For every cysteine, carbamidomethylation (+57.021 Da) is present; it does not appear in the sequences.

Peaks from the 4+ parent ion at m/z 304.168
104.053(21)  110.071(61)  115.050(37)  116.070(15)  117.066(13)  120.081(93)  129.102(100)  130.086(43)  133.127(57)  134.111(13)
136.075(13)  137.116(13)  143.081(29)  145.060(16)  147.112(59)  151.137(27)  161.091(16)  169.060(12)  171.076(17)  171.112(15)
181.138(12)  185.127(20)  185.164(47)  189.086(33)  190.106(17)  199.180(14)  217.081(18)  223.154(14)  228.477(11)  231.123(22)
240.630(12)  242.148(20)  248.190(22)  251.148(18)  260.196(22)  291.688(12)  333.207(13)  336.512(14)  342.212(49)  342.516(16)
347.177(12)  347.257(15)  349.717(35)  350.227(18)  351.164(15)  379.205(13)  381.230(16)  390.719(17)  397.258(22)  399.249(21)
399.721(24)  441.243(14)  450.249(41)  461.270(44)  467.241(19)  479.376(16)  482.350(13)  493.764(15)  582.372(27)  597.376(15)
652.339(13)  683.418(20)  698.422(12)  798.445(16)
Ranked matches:
- IGGSTDTGKHIK - 99%
Modifications: none
Molecular formula: C51H88N16O18
Intensity explained: 36%
Cleavages seen: 9 of 11
Protein's organism: Homo sapiens
Precursor neutral mass: 1212.643 Da
Labelled peaks: 129.10 [y1-H2O]; 110.07 [imm(H)]; 147.11 [y1]; 342.21 [y6(2+)]; 130.09 [y1-NH3]; 450.25 [y8(2+)]; 582.37 [y5]; 397.26 [y3]; 260.20 [y2]; 683.42 [y6]; 390.72 [y7-H2O(2+)]; 798.45 [y7]; 493.76 [y9(2+)]; 171.11 [b2]; 441.24 [y8-H2O(2+)]; 333.21 [y6-H2O(2+)]; 291.69 [y5(2+)]; 228.48 [y6(3+)]

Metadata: The sample derives from Homo sapiens. The sample: extract: whole proteome; method: triplex SILAC (light/medium/heavy), basic reversed-phase fractionation, Q Exactive; silac mix: light lenalidomide 1 uM, medium lenalidomide 10 uM, heavy DMSO; fraction: 13. Protease for the digest: trypsin. The peptide ions were fragmented by HCD.